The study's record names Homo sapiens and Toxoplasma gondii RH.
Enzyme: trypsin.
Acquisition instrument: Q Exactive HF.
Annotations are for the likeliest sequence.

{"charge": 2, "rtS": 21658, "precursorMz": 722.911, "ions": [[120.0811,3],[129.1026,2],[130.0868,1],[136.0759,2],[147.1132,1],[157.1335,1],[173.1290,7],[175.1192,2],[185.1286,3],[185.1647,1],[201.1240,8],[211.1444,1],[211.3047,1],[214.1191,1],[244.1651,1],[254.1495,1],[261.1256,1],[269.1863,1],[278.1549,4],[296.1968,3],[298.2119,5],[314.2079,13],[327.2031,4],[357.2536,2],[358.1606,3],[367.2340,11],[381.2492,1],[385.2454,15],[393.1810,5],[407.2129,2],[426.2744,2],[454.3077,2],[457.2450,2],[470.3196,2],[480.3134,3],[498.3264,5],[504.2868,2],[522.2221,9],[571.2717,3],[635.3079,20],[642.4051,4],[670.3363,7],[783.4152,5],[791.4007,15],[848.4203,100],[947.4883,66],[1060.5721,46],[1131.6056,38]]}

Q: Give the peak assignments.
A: 147.1132 y1 +K | 278.1549 y2 +M | 393.1810 y3 +D | 522.2221 y4 +E | 635.3079 y5 +L | 791.4007 y7 +GV | 848.4203 y8 +G | 947.4883 y9 +V | 1060.5721 y10 +L | 1131.6056 y11 +A | 201.1240 b2 +SI | 314.2079 b3 +L | 385.2454 b4 +A | 498.3264 b5 +L | 129.1026 y1-H2O | 130.0868 y1-NH3 | 261.1256 y2-NH3 | 296.1968 b3-H2O | 367.2340 b4-H2O | 173.1290 a2 | 157.1335 int LA-CO | 185.1286 int LA | 214.1191 int VGG | 298.2119 int ILA | 327.2031 int LVGG | 358.1606 int LED

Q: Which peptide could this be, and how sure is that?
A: SILALVGGVLEDMK (almost certain)

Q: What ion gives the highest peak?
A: m/z 848.4203 is labelled y8, which refers to the last 8 residues (GGVLEDMK), charge 1+.

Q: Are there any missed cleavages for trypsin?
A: It has none.

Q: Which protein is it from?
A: Megakaryocyte stimulating factor, putative (BN1205_048125, A0A0F7V1J1, Toxoplasma gondii), residues 445 to 458; the same sequence is also encoded elsewhere (other genes: 1).

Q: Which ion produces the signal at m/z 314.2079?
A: For m/z 314.2079, the assignment is b3: the first 3 residues (SIL), charge 1+.